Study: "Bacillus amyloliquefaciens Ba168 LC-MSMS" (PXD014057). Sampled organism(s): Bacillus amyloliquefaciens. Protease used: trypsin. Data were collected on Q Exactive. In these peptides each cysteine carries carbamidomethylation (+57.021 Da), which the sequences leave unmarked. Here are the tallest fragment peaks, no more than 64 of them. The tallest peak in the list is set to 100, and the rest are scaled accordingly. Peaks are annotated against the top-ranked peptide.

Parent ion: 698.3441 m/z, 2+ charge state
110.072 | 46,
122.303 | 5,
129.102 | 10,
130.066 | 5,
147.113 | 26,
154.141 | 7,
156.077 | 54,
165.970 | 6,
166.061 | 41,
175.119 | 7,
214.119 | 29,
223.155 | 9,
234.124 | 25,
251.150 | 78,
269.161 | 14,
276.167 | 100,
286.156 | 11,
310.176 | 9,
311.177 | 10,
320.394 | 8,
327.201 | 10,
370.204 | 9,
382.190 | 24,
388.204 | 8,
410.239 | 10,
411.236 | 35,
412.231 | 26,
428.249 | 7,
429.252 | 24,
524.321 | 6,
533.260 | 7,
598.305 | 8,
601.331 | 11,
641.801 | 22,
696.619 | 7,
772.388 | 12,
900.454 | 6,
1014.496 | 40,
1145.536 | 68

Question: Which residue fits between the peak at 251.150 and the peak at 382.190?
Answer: The residue matching the gap of 131.040 is methionine (M), residue mass 131.040.

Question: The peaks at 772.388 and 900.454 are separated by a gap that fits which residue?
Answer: The gap is 128.066, which matches glutamine (Q), residue mass 128.059.

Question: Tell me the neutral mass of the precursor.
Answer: 1394.674 Da, where the mass equals 2 times (m/z − 1.00728).

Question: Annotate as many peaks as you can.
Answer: 175.119 [y1 +R], 276.167 [y2 +T], 601.331 [y5 +PID], 772.388 [y7 +GN], 900.454 [y8 +Q], 1014.496 [y9 +N], 1145.536 [y10 +M], 641.801 [y11^2 +H], 251.150 [b2 +IH], 382.190 [b3 +M], 223.155 [a2], 110.072 [imm H]

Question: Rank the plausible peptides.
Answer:
1) IHMNQGNPIDTR | almost certain, 99%

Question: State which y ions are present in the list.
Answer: y1, y2, y5, y7, y8, y9, y10 and y11.

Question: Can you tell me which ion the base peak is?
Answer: m/z 276.167, ion y2, the last 2 residues (TR), charge 1+.